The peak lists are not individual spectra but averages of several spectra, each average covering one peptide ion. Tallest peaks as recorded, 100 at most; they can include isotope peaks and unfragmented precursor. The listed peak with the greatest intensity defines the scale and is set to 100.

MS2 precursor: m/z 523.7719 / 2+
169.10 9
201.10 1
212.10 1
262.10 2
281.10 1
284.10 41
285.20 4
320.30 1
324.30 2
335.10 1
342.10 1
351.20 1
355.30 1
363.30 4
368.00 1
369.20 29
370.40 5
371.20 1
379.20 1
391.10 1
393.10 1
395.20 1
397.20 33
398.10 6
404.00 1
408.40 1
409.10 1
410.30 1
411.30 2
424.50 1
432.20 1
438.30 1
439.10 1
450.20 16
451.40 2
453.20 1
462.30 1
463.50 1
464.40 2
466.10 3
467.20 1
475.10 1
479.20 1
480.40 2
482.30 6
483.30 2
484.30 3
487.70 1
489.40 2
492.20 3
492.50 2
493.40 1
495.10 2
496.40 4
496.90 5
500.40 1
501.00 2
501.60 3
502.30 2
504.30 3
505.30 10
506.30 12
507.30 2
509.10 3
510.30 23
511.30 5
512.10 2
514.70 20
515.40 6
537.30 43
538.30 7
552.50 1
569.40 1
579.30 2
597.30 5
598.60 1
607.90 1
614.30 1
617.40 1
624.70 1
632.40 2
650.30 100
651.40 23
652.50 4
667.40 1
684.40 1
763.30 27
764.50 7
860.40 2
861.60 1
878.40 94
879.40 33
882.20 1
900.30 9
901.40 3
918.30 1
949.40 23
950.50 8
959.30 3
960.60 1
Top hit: PADIISSTDK, probability 0.99
Mods: none; Calculated mass: 1045.5292 Da; Cleavages seen: 9 of 9; Protein match: 2-oxoglutarate dehydrogenase complex component E1 (Ogdh, Q5XI78); Position in protein: 162-171
Fragment matches: b2 (169.10), y2 (262.10), b3 (284.10), y3 (363.30), a4 (369.20), b4 (397.20), b4 isotope (398.10), y4 (450.20), y4 isotope (451.40), a5 (482.30), b5-H2O (492.20), b5 (510.30), b5 isotope (511.30), p-H2O^2 (514.70), y5 (537.30), y5 isotope (538.30), b6 (597.30), y6-H2O (632.40), y6 (650.30), y6 isotope (651.40), y7 (763.30), y8 (878.40), y8 isotope (879.40), b9 (900.30), b9 isotope (901.40), y9 (949.40), y9 isotope (950.50)

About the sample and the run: The origin of the sample is Rattus norvegicus. The fragments were produced by CID. The fragment scans are low resolution (about ±0.5 m/z).